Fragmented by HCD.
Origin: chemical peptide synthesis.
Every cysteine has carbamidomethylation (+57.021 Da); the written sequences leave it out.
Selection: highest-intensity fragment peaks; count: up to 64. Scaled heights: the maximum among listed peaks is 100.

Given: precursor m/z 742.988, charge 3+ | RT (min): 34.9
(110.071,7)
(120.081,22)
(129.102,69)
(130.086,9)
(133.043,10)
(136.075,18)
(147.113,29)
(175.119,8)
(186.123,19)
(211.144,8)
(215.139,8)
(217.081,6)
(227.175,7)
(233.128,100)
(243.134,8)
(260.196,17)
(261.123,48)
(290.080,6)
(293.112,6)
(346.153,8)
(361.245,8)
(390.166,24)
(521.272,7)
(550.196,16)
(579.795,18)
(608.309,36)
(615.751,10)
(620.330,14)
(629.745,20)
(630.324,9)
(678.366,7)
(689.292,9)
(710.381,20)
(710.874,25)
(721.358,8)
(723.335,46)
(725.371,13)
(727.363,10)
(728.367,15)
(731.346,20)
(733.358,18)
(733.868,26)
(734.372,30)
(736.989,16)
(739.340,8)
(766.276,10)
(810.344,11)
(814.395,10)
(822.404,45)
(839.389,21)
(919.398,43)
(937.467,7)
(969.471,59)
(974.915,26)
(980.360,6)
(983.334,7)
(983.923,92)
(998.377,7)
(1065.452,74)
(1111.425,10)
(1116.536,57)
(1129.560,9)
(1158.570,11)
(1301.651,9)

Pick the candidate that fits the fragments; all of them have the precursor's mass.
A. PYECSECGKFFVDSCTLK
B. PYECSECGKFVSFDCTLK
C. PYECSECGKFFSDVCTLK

Candidate A: PYECSECGKFFVDSCTLK. The number of matched b and y ions is 22 for A, 19 for B and 20 for C.

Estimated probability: 99%
Fragment assignments:
a2: 233.128
y16 2+: 983.923
y17 2+: 1065.452
y1-H2O: 129.102
y8: 969.471
y9: 1116.536
b2: 261.123
y6: 723.335
y7: 822.404
y15 2+: 919.398
y5: 608.309
y1: 147.113
y16-H2O 2+: 974.915
b3: 390.166
F immonium: 120.081
y14 2+: 839.389
b10 2+: 629.745
y12 2+: 731.346
int(GK): 186.123
Y immonium: 136.075
y2: 260.196
precursor-H2O 3+: 736.989
b4: 550.196
b9: 1111.425
C(cam) immonium: 133.043
b6: 766.276
y1-NH3: 130.086
y11: 1301.651
int(TL): 215.139
int(CGK): 346.153
y3: 361.245
y4: 521.272
b8: 983.334
int(YE): 293.112
int(SE): 217.081
int(EC): 290.080